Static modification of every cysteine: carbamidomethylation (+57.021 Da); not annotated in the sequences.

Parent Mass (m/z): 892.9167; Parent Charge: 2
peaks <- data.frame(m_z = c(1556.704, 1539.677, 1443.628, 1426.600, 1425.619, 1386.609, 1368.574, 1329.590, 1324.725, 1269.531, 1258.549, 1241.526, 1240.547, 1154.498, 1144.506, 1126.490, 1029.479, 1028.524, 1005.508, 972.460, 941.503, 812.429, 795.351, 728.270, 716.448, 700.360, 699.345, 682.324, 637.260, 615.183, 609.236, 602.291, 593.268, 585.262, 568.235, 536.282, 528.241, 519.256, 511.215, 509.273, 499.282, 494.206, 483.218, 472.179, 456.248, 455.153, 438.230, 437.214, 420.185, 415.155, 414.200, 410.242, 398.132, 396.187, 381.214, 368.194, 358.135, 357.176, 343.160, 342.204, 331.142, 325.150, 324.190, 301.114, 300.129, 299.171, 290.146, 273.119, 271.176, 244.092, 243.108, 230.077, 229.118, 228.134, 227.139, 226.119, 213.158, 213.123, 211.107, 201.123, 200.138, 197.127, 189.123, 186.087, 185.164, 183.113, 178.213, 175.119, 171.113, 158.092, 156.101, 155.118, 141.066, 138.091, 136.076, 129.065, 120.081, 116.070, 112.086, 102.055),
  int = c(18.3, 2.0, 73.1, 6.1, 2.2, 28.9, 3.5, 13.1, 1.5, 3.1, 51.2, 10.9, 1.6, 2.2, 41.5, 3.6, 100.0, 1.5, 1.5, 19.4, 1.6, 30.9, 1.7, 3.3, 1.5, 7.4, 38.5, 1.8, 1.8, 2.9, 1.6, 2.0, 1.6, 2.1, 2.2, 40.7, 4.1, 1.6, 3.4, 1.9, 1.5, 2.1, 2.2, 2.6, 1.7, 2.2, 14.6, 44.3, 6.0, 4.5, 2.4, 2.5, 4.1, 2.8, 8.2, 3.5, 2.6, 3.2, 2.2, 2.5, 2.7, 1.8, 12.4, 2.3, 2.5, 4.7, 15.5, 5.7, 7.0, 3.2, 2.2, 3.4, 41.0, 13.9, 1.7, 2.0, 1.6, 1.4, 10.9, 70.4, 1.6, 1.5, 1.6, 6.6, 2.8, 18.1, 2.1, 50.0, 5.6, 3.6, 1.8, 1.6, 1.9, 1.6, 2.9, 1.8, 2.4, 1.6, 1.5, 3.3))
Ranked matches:
1. EVLGGANDGCLYVFDR [secure, 99%]
Modified residues: only the fixed ones; Mass error: -0.6 ppm; Matched intensity: 86%; Backbone bonds with an ion: 14 of 15; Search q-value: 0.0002
Assignments: {"a1": 102.06, "R-NH3 immonium": 112.09, "F immonium": 120.08, "int(GA)": 129.07, "Y immonium": 136.08, "y1-NH3": 158.09, "int(LG)": 171.11, "y1": 175.12, "int(VL-CO)": 185.16, "int(AN)": 186.09, "a2": 201.12, "b2-H2O": 211.11, "int(VL)": 213.16, "int(LGG)": 228.13, "b2": 229.12, "int(ND)": 230.08, "int(GAN)": 243.11, "y2-NH3": 273.12, "y2": 290.15, "int(LGGA)": 299.17, "int(GGAN)": 300.13, "int(AND)": 301.11, "b3-H2O": 324.19, "int(GCL)": 331.14, "b3": 342.20, "int(GAND)": 358.14, "b4-H2O": 381.21, "y3-NH3": 420.19, "y3": 437.21, "b5-H2O": 438.23, "b5": 456.25, "int(GCLY)": 494.21, "b6-H2O": 509.27, "y4-NH3": 519.26, "y4": 536.28, "y5-NH3": 682.32, "y5": 699.35, "y6": 812.43, "y7": 972.46, "y8": 1029.48, "y9-H2O": 1126.49, "y9": 1144.51, "y10-H2O": 1240.55, "y10-NH3": 1241.53, "y10": 1258.55, "y11": 1329.59, "y12": 1386.61, "y13-H2O": 1425.62, "y13-NH3": 1426.60, "y13": 1443.63, "y14-NH3": 1539.68, "y14": 1556.70}

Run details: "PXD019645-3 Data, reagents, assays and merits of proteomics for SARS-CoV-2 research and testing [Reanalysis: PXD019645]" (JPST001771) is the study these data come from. Recorded for this sample: material: cells. The protein sample was treated with trypsin for digestion. The spectra were recorded on Orbitrap Fusion Lumos.